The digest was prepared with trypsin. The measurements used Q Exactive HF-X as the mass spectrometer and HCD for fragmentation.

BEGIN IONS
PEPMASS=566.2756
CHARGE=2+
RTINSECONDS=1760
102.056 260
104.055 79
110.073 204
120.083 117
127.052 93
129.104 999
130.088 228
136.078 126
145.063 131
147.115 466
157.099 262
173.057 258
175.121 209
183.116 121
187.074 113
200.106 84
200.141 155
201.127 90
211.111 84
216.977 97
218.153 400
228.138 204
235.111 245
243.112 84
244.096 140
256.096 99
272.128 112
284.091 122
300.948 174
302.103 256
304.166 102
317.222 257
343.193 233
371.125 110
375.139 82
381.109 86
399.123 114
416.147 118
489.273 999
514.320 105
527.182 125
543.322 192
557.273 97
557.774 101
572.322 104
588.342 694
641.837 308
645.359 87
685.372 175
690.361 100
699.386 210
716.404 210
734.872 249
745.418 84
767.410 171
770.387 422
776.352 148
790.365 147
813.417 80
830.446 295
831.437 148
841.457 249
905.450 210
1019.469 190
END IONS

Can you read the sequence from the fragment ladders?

Precursor at m/z 566.2756 and 2+, hence neutral mass 1130.537 Da.

With water plus a proton (19.018) as the starting point, the y ladder from the C-terminus reads:
y1 147.115: +128.097 = K
y2 218.153: +71.038 = A
y3 317.222: +99.069 = V
y5 489.273: +172.051 = maybe D + G; order not shown
y6 588.342: +99.069 = V
y7 716.404: +128.062 = Q
y8 830.446: +114.042 = N
MH+ - last y ion: 301.10 = maybe D + W; order not shown

Beginning at a proton (1.007), read the b ions from the N-terminus:
b2 173.057: +172.050 = maybe D + G; order not shown
b3 302.103: +129.046 = E
b4 416.147: +114.044 = N

What the steps support is {172.050}ENQV{172.051}VAK; they leave the rest open.

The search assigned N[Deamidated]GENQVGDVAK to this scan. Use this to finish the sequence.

- N[Deamidated]G: calculated 172.048, observed 172.050
- GD: calculated 172.048, observed 172.051
The peptide's calculated mass is 1130.520 Da.

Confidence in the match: 0.98
Peak identities:
y(1) 147.115
y(2) 218.153
y(3) 317.222
y(5) 489.273
y(6) 588.342
y(7) 716.404
y(8) 830.446
b(2) 173.057
b(3) 302.103
b(4) 416.147
y(1)-H2O 129.104
y(1)-NH3 130.088
y(2)-H2O 200.141
y(2)-NH3 201.127
y(8)-NH3 813.417
b(3)-H2O 284.091
b(4)-NH3 399.123
b(5)-NH3 527.182
a(2) 145.063
precursor-H2O++ 557.273
internal-VGD 272.128
Imm-E 102.056
precursor-H2O++ isotope 557.774